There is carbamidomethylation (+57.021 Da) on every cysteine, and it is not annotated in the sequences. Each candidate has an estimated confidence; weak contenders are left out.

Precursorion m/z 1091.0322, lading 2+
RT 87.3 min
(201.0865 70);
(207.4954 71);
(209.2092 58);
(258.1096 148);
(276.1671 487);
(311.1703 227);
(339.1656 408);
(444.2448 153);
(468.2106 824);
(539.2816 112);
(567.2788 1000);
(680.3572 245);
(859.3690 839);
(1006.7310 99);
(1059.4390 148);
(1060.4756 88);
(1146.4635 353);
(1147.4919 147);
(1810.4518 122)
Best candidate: [-17.0265]-QVGAEVIELLSAEPCPNDTR
Posterior probability: 0.90
Alternative assignments: none found
Modified residues: cyclisation to pyroglutamate on the N-terminus
Error: +3.6 ppm
Share of listed intensity explained: 87%
Assigned peaks:
(201.0865 70) <int(AE)>;
(207.4954 71) <?>;
(209.2092 58) <?>;
(258.1096 148) <int(GAE)>;
(276.1671 487) <y2>;
(311.1703 227) <a4>;
(339.1656 408) <b4>;
(444.2448 153) <?>;
(468.2106 824) <b5>;
(539.2816 112) <a6>;
(567.2788 1000) <b6>;
(680.3572 245) <b7>;
(859.3690 839) <y7>;
(1006.7310 99) <?>;
(1059.4390 148) <y9>;
(1060.4756 88) <?>;
(1146.4635 353) <y10>;
(1147.4919 147) <?>;
(1810.4518 122) <?>

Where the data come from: Proteolytic enzyme: trypsin. MS used: Q Exactive.